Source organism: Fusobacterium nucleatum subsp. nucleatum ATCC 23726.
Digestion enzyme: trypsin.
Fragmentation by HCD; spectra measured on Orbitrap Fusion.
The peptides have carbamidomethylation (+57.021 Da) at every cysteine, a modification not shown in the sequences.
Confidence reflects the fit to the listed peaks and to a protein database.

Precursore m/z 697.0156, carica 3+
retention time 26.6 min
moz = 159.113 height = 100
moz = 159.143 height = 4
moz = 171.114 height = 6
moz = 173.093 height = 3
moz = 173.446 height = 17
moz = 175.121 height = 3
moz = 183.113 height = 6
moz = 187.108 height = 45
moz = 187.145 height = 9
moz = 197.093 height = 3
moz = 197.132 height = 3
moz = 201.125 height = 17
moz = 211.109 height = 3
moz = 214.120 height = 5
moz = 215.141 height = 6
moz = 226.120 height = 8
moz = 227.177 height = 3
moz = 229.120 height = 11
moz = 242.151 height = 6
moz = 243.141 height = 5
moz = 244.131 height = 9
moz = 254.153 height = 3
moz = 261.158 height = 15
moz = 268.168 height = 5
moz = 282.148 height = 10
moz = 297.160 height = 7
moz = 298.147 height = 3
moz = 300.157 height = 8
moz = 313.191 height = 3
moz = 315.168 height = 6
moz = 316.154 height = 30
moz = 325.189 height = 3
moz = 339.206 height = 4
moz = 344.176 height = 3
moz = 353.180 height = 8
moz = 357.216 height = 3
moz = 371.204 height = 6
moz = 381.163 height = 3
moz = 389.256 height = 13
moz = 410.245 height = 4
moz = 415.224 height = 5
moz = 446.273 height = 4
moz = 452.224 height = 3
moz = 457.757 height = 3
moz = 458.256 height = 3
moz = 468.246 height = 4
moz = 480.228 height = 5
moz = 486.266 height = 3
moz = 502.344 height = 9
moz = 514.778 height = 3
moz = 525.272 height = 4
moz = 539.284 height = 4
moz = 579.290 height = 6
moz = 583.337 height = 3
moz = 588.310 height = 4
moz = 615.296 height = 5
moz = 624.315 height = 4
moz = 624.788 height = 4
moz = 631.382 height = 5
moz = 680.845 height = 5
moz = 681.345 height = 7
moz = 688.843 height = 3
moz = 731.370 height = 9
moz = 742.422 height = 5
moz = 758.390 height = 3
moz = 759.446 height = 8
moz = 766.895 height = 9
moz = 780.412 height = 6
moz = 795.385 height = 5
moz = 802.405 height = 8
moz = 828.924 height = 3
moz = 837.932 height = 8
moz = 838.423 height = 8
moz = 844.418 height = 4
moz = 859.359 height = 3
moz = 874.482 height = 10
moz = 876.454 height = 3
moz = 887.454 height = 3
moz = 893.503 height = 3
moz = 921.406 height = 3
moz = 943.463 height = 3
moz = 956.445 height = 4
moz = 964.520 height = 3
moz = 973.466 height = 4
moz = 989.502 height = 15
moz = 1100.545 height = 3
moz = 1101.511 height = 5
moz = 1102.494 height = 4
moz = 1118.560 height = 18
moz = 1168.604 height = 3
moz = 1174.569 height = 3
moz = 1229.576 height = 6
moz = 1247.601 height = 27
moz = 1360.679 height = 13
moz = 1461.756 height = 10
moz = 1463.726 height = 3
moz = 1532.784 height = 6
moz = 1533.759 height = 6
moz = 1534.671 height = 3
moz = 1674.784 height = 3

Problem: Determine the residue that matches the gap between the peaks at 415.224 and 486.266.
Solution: The distance between the peaks is 71.042, which fits the residue mass of alanine (A), 71.037.

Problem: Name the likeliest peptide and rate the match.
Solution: SVDIAAATLEEDDQELKNK (prob. 99%)

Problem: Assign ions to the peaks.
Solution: 159.11 (a2), 173.09 (int AT), 187.11 (b2), 187.15 (int TL-CO), 197.13 (int TL-H2O), 201.13 (int DI-CO), 214.12 (int AAA), 215.14 (int TL), 229.12 (int DI), 244.13 (y2-NH3), 261.16 (y2), 300.16 (int DIA), 315.17 (int AAAT), 357.22 (int AATL), 389.26 (y3), 415.22 (b4), 468.25 (b5-H2O), 486.27 (b5), 502.34 (y4), 539.28 (b6-H2O), 615.30 (y10-H2O++), 631.38 (y5), 680.85 (y11++), 681.35 (y11++ isotope), 731.37 (y12++), 742.42 (y6-NH3), 759.45 (y6), 766.90 (y13++), 802.41 (y14++), 828.92 (y15-H2O++), 837.93 (y15++), 874.48 (y7), 943.46 (y17-NH3++), 989.50 (y8), 1100.55 (b11), 1101.51 (y9-NH3), 1118.56 (y9), 1229.58 (y10-H2O), 1247.60 (y10), 1360.68 (y11), 1532.78 (y13)

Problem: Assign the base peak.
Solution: m/z 159.113 represents a2, namely the first 2 residues (SV), charge 1+, minus CO.